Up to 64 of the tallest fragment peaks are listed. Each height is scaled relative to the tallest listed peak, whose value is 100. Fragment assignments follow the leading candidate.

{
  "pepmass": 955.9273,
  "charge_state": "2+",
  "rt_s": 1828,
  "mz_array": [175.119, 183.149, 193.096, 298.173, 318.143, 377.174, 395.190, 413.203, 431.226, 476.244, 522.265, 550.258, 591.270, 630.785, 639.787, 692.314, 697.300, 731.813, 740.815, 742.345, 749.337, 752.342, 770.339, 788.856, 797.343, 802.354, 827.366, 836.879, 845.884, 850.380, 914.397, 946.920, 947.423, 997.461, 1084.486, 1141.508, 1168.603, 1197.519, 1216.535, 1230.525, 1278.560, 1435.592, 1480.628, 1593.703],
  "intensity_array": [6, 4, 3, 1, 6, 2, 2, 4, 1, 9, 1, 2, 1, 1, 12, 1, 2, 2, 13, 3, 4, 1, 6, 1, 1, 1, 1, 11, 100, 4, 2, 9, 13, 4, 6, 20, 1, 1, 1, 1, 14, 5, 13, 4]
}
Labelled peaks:
m/z 175.119: y1 +R
m/z 377.174: y3 +SD
m/z 476.244: y4 +V
m/z 591.270: y5 +D
m/z 692.314: y6 +T
m/z 749.337: y7 +G
m/z 850.380: y8 +T
m/z 997.461: y9 +F
m/z 1084.486: y10 +S
m/z 1141.508: y11 +G
m/z 1278.560: y12 +H
m/z 639.787: y12^2+
m/z 697.300: y13^2+ +D
m/z 1480.628: y14 +S
m/z 740.815: y14^2+
m/z 1593.703: y15 +I
m/z 845.884: y16^2+ +P
m/z 318.143: b3 +GYP
m/z 431.226: b4 +I
m/z 770.339: b7 +SDH
m/z 827.366: b8 +G
m/z 914.397: b9 +S
m/z 1435.592: b14
m/z 630.785: y12-H2O^2+
m/z 731.813: y14-H2O^2+
m/z 836.879: y16-H2O^2+
m/z 752.342: b7-H2O
m/z 802.354: b16-H2O^2+
m/z 193.096: a2
m/z 742.345: a7
m/z 946.920: p-H2O^2+
m/z 947.423: p-NH3^2+
m/z 298.173: int. PIS
m/z 413.203: int. PISD
m/z 550.258: int. PISDH
Assignment: GYPISDHGSFTGTDVSDR [0.99]
PTMs: none
Molecular formula: C81H119N23O31
Intensity explained: 95%
Backbone bonds with an ion: 15 of 17
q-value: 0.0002

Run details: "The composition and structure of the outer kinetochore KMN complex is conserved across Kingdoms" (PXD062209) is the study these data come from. Sample organism: Arabidopsis thaliana. Arabidopsis cell cultures expressing GSrhino-tagged baits; GSrhino affinity pull-down, on-bead tryptic digestion; LC-MS/MS on Q Exactive; NSAF-based filtering against a control AP-MS dataset. Experimental condition: material: cell suspension culture; extract: GSrhino affinity purification, on-bead digest. Enzymatic digestion was performed using trypsin. For these measurements the instrument was Q Exactive.